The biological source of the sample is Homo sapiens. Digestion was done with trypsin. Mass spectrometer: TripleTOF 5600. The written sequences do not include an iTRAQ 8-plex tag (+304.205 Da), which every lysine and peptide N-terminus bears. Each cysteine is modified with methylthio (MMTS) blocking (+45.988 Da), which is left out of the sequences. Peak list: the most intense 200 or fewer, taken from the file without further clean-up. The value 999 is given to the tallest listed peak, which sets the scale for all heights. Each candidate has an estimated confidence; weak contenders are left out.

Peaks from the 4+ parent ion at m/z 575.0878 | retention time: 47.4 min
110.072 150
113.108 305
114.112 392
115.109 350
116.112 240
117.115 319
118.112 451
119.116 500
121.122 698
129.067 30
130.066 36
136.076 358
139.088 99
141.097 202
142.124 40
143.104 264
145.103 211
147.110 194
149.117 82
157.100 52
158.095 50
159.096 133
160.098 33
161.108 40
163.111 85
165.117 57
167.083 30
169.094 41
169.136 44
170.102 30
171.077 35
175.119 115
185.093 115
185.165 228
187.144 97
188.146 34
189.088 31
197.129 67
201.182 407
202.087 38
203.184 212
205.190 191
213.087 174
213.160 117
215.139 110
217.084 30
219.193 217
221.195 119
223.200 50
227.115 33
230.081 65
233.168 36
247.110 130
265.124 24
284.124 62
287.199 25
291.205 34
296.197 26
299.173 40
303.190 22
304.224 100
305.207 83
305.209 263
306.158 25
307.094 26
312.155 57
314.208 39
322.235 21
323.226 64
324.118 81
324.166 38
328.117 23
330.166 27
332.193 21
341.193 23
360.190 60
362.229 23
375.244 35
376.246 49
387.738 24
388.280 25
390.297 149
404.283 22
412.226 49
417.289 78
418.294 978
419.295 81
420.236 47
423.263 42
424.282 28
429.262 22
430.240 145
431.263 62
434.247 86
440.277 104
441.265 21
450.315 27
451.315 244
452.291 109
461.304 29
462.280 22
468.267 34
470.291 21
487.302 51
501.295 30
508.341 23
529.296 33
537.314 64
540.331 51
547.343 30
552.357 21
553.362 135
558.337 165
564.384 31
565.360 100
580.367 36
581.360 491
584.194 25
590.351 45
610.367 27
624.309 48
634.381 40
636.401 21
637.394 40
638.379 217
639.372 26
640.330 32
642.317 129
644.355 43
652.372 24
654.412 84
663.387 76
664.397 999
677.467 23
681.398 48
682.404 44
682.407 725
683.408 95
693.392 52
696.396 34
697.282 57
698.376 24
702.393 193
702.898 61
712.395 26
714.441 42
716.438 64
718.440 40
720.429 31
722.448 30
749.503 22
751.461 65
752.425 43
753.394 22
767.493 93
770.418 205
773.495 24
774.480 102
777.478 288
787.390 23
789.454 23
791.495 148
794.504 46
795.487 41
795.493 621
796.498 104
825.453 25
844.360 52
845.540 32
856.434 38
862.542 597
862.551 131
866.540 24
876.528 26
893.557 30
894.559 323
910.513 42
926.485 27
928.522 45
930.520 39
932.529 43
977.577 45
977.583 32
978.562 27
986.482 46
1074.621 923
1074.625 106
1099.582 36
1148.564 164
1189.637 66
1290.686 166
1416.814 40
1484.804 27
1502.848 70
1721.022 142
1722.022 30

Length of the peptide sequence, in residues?
15 residues long.

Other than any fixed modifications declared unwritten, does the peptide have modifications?
No, none to report.

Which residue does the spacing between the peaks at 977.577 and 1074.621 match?
The distance between the peaks is 97.044, which fits the residue mass of proline (P), 97.053.

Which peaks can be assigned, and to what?
451.315 (y(1) +K), 791.495 (y(4) +PSR), 862.542 (y(5) +A), 977.577 (y(6) +D), 1074.621 (y(7) +P), 1189.637 (y(8) +D), 1290.686 (y(9) +T), 702.393 (y(10)^2 +L), 1502.848 (y(11) +V), 418.294 (b(1) +L), 581.360 (b(2) +Y), 682.407 (b(3) +T), 795.493 (b(4) +L), 894.559 (b(5) +V), 773.495 (y(4)-18), 774.480 (y(4)-17), 387.738 (y(4)-17^2), 423.263 (y(5)-17^2), 529.296 (y(7)-17^2), 693.392 (y(10)-18^2), 664.397 (b(3)-18), 777.478 (b(4)-18), 390.297 (a(1)), 553.362 (a(2)), 654.412 (a(3)), 767.493 (a(4)), 167.083 (int PS-18), 185.093 (int PS), 185.165 (int LV-28), 187.144 (int TL-28), 197.129 (int TL-18), 213.087 (int DP), 213.160 (int LV), 215.139 (int TL), 284.124 (int PDA), 296.197 (int TLV-18), 312.155 (int LTD-18), 314.208 (int TLV), 330.166 (int LTD), 341.193 (int PSR), 624.309 (int PDAPSR), 136.076 (imm. Y), 113.108 (reporter), 114.112 (reporter), 115.109 (reporter), 116.112 (reporter), 117.115 (reporter), 118.112 (reporter), 119.116 (reporter), 121.122 (reporter), 188.146 (int TL-28 iso1), 419.295 (b(1) iso1), 683.408 (b(3) iso1), 702.898 (y(10)^2 iso1), 796.498 (b(4) iso1)

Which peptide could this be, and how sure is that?
LYTLVLTDPDAPSRK
Chance of being right: 0.99

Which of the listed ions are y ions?
y1, y4, y5, y6, y7, y8, y9, y10 and y11.